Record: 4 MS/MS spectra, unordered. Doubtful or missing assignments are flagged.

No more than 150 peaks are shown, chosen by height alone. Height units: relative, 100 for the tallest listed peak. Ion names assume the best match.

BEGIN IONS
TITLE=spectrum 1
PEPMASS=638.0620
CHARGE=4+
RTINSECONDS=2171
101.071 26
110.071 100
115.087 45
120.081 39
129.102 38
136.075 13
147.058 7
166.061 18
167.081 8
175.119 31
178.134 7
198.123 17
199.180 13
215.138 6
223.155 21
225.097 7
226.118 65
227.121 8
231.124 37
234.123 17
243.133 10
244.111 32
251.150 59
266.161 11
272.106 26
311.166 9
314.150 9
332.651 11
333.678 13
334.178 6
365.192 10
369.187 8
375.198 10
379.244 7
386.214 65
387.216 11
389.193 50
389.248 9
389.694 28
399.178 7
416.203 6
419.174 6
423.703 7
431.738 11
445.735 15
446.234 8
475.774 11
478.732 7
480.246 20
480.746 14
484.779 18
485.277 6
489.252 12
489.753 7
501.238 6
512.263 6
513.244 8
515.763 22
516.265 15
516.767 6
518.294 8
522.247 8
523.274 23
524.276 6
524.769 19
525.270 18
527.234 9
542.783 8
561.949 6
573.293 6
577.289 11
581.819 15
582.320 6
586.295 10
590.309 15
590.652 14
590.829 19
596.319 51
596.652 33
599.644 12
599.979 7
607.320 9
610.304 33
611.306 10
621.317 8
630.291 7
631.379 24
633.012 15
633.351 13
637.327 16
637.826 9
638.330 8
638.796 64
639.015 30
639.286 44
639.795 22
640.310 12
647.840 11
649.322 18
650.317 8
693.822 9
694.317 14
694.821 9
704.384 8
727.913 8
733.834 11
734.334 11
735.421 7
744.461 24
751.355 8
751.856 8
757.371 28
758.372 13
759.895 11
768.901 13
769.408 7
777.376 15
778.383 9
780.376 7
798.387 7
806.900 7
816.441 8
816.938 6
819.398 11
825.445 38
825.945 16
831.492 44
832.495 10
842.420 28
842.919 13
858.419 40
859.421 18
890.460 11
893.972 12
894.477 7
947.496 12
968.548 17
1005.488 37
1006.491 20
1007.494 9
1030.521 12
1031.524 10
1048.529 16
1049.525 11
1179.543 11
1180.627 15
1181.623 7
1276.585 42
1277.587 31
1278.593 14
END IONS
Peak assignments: 175.119 y1 +R, 386.214 y3 +PN, 523.274 y4 +H, 610.304 y5 +S, 757.371 y6 +F, 858.419 y7 +T, 1005.488 y8 +F, 1179.543 y9 +C(+71.04), 1276.585 y10 +P, 751.355 y12 2+ +PQ, 501.238 y12 3+, 251.150 b2 +LH, 365.192 b3 +N, 512.263 b4 +F, 649.322 b5 +H, 777.376 b6 +Q, 389.193 b6 2+, 890.460 b7 +L, 445.735 b7 2+, 489.252 b8 2+ +S, 1048.529 b9 +A, 524.769 b9 2+, 573.293 b10 2+ +P, 369.187 y3-NH3, 693.822 y11-H2O 2+, 694.317 y11-NH3 2+, 480.246 b8-H2O 2+, 1030.521 b9-H2O, 515.763 b9-H2O 2+, 223.155 a2, 198.123 PQ-CO internal, 225.097 SH internal, 226.118 PQ internal, 244.111 PC(+71.04)-CO internal, 272.106 PC(+71.04) internal, 399.178 HNF internal, 419.174 PC(+71.04)F internal, 527.234 NFHQ internal, 101.071 imm Q, 110.071 imm H, 120.081 imm F, 227.121 PQ internal isotope, 387.216 y3 isotope, 389.694 b6 2+ isotope, 446.234 b7 2+ isotope, 480.746 b8-H2O 2+ isotope, 489.753 b8 2+ isotope, 516.265 b9-H2O 2+ isotope, 516.767 b9-H2O 2+ 2nd isotope, 524.276 y4 isotope, 525.270 b9 2+ isotope, 611.306 y5 isotope, 694.821 y11-NH3 2+ isotope, 751.856 y12 2+ isotope, 758.372 y6 isotope, 778.383 b6 isotope, 859.421 y7 isotope, 1006.491 y8 isotope, 1007.494 y8 2nd isotope, 1031.524 b9-H2O isotope, 1049.525 b9 isotope, 1277.587 y10 isotope, 1278.593 y10 2nd isotope
Assignment: LHNFHQLSAPQPC(+71.04)FTFSHPNR (75%)
Measured neutral mass: 2548.219 Da

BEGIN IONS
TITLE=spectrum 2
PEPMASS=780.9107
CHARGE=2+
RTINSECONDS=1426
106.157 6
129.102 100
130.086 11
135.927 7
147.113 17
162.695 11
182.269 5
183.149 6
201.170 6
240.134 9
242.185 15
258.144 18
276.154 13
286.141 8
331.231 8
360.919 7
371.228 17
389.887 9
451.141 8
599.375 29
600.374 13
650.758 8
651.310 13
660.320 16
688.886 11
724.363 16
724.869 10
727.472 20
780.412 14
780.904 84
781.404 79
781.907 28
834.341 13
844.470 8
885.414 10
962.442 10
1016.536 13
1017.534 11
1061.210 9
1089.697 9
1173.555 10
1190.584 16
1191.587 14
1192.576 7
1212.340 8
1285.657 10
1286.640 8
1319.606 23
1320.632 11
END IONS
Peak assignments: 147.113 y1 +K, 276.154 y2 +E, 599.375 y5 +PLL, 727.472 y6 +K, 1016.536 y8 +C(+57.02)E, 1190.584 y9 +C(+71.04), 660.320 y10 2+ +E, 724.363 y11 2+ +K, 242.185 b2 +LK, 371.228 b3 +E, 834.341 b6 +C(+71.04)C(+57.02)E, 962.442 b7 +K, 1285.657 b10 +PLL, 129.102 y1-H2O, 130.086 y1-NH3, 258.144 y2-H2O, 1173.555 y9-NH3, 651.310 y10-H2O 2+, 780.904 precursor 2+, 600.374 y5 isotope, 724.869 y11 2+ isotope, 781.404 precursor 2+ isotope, 781.907 precursor 2+ 2nd isotope, 1017.534 y8 isotope, 1191.587 y9 isotope
Assignment: LKEC(+71.04)C(+57.02)EKPLLEK (90%)
Modifications: propionamide on C4 and carbamidomethylation on C5 | Chemical formula: C67H117N17O21S2 | Calculated monoisotopic mass: 1559.8051 Da | Backbone bonds with an ion: 8 of 11 | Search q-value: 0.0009 | Protein's organism: Homo sapiens | Measured neutral mass: 1559.807 Da

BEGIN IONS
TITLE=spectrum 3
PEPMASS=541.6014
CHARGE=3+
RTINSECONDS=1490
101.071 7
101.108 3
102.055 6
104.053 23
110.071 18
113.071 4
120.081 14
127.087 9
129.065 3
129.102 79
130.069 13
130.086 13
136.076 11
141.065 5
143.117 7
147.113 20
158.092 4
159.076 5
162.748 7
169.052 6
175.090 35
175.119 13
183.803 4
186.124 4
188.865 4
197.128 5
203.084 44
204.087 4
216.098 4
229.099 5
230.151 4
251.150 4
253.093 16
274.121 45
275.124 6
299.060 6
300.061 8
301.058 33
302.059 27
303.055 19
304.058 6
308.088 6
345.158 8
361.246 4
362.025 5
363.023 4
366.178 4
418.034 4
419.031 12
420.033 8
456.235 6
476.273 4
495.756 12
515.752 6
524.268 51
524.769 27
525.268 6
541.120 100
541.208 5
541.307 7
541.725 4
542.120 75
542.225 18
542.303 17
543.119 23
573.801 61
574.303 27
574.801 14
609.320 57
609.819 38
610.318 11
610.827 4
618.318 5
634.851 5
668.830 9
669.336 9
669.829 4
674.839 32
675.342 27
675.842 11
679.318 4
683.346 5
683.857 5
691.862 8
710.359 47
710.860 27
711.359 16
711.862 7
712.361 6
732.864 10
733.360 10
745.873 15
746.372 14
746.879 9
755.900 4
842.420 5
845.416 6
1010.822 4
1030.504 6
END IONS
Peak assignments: 175.119 y1 +R, 495.756 y11 2+, 524.268 y12 2+ +G, 573.801 y13 2+ +V, 609.320 y14 2+ +A, 674.839 y15 2+ +M, 710.359 y16 2+ +A, 745.873 y17 2+ +A, 203.084 b2 +MA, 274.121 b3 +A, 158.092 y1-NH3, 845.416 y9-NH3, 1030.504 y12-NH3, 515.752 y12-NH3 2+, 175.090 a2, 101.071 GA-CO internal, 129.065 GA internal, 345.158 AAMA internal, 104.053 imm M, 204.087 b2 isotope, 275.124 b3 isotope, 524.769 y12 2+ isotope, 525.268 y12 2+ 2nd isotope, 574.303 y13 2+ isotope, 574.801 y13 2+ 2nd isotope, 609.819 y14 2+ isotope, 610.318 y14 2+ 2nd isotope, 675.342 y15 2+ isotope, 675.842 y15 2+ 2nd isotope, 710.860 y16 2+ isotope, 711.359 y16 2+ 2nd isotope, 711.862 y16 2+ 3rd isotope, 746.372 y17 2+ isotope, 746.879 y17 2+ 2nd isotope
Assignment: MAAMAVGGAGGSRVSSGR selected as M+1 (90%)
Modifications: none | Chemical formula: C63H112N24O22S2 | Calculated monoisotopic mass: 1620.7824 Da | Backbone bonds with an ion: 8 of 17 | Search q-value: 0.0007 | Protein's organism: Homo sapiens | Measured neutral mass: 1621.782 Da (M+1 peak)

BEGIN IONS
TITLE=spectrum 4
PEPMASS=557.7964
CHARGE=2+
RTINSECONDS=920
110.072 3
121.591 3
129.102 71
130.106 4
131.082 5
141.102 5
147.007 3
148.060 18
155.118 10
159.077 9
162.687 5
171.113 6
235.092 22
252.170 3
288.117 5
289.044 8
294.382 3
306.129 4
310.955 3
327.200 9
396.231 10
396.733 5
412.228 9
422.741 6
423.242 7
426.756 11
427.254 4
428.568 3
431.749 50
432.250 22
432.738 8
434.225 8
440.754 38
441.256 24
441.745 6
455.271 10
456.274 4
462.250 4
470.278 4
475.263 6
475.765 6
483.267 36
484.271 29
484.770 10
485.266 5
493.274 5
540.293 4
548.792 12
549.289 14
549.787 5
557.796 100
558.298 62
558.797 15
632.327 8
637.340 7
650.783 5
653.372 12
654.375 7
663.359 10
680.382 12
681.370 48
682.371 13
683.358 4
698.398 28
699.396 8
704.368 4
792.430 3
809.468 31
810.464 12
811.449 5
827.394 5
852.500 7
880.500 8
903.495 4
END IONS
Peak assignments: 148.060 y1 +E, 235.092 y2 +S, 306.129 y3 +A, 434.225 y4 +K, 632.327 y6 +PT, 412.228 b3 +(+26.02)-RTQ, 483.267 b4 +A, 681.370 b6 +PT, 809.468 b7 +K, 880.500 b8 +A, 440.754 b8 2+, 288.117 y3-H2O, 663.359 b6-H2O, 792.430 b7-NH3, 396.231 b7-H2O 2+, 431.749 b8-H2O 2+, 475.263 b9-H2O 2+, 455.271 a4, 653.372 a6, 852.500 a8, 548.792 precursor-H2O 2+, 549.289 precursor-NH3 2+, 557.796 precursor 2+, 131.082 AS-CO internal, 159.077 AS internal, 327.200 PTK internal, 396.733 b7-H2O 2+ isotope, 432.250 b8-H2O 2+ isotope, 441.256 b8 2+ isotope, 456.274 a4 isotope, 475.765 b9-H2O 2+ isotope, 549.787 precursor-NH3 2+ isotope, 558.298 precursor 2+ isotope, 558.797 precursor 2+ 2nd isotope, 654.375 a6 isotope, 682.371 b6 isotope, 810.464 b7 isotope
Assignment: (+26.02)-RTQAPTKASE (80%)
Measured neutral mass: 1113.578 Da

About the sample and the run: The sample was sourced from Homo sapiens. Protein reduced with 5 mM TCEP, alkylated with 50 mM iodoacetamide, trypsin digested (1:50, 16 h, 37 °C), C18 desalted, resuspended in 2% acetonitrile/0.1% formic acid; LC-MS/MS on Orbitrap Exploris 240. Sample details: treatment: untreated. The digestion used trypsin. Spectra from Orbitrap Exploris 240, fragmentation method HCD.